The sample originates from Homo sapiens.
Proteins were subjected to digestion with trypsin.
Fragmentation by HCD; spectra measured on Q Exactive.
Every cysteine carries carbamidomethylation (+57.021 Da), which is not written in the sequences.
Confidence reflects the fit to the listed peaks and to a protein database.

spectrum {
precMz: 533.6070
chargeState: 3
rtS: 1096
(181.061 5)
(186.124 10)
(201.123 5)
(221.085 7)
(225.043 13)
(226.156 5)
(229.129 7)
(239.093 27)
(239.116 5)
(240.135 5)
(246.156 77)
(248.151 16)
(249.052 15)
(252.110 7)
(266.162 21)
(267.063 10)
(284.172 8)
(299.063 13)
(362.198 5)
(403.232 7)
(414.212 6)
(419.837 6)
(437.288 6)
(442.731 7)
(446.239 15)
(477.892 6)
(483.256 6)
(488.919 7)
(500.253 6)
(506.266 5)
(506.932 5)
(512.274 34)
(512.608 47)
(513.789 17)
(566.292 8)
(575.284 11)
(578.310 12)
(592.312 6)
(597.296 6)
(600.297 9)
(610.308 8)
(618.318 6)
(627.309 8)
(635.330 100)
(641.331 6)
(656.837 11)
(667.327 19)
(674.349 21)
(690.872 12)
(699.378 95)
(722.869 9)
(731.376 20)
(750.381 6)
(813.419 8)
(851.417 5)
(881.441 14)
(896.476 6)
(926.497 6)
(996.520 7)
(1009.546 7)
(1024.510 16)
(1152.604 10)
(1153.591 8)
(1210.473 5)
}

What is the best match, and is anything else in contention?
HKNEM(+15.99)LRVEAEAR
Chance of being right: 0.99

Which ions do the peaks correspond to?
y2 (246.156); y4 (446.239); y5 (575.284); y6 (674.349); y10(2+) (610.308); y11(2+) (667.327); y12(2+) (731.376); b2 (266.162); b9 (1153.591); y2-NH3 (229.129); y7-NH3 (813.419); y8-NH3 (926.497); y10-CH4SO(2+) (578.310); y11-CH4SO(2+) (635.330); y12-CH4SO(2+) (699.378); y12-NH3(2+) (722.869); b2-H2O (248.151); b3-H2O (362.198); precursor-CH4SO(3+) (512.274); precursor-CH4SO(3+)+i (512.608)

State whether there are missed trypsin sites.
2: after K2 and R7.

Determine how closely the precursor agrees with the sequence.
Theoretical m/z 533.6071; mass error -0.2 ppm.

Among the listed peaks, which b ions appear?
b2 and b9.